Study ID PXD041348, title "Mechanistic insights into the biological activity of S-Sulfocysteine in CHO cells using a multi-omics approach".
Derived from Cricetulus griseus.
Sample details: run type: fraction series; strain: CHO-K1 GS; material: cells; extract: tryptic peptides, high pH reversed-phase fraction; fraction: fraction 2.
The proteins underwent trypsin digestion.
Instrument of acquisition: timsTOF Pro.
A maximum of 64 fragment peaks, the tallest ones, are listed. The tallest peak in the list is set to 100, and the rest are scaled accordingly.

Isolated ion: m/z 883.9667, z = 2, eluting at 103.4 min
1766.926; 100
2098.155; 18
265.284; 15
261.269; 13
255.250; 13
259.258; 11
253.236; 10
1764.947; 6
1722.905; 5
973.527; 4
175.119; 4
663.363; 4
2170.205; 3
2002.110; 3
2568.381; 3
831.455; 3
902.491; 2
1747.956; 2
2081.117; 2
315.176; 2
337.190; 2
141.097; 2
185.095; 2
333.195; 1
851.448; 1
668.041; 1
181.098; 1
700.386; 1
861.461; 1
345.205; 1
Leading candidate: [TMTpro]-C[Carbamidomethyl]EVLTTLTPDTGR, probability 0.60
Measured neutral mass: 1765.919 Da
Peak identities:
ion	m/z
y1	175.119
y3-H2O	315.176
parent	1766.926